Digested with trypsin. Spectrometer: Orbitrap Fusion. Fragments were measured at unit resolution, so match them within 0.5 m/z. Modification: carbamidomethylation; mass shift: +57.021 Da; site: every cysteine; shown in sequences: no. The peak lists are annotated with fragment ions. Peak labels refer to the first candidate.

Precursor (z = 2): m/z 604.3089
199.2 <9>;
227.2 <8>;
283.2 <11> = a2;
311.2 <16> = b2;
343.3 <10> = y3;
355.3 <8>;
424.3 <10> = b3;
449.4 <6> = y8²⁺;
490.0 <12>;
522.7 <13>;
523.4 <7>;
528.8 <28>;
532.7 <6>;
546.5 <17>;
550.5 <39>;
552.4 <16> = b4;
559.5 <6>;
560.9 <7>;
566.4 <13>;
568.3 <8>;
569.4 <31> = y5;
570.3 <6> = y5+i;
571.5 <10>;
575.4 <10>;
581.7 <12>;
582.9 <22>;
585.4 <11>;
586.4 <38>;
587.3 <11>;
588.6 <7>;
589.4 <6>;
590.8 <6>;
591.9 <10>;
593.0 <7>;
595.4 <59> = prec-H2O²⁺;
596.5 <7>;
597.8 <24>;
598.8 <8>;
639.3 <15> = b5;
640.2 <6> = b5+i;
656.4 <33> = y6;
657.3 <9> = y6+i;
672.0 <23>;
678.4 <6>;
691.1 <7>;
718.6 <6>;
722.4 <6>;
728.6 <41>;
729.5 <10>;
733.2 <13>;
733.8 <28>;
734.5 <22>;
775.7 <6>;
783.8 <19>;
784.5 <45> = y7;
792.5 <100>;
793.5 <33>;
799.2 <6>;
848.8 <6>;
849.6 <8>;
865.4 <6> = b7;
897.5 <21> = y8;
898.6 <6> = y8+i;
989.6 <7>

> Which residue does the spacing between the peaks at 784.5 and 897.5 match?
The difference is 113.0, which corresponds to leucine or isoleucine (L/I), residue mass 113.1.

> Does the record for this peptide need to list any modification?
Negative.

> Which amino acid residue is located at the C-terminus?
Residue: arginine (R).

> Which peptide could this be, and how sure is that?
FYLQSPEPAR
Confidence: 99%

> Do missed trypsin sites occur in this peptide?
No.

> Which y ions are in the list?
y3, y5, y6, y7 and y8.

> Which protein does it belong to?
Laminin subunit alpha-5 (LAMA5, F7BXV9), residues 2761 to 2770.

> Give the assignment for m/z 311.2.
At m/z 311.2: b2, corresponding to the first 2 residues (FY), charge 1+.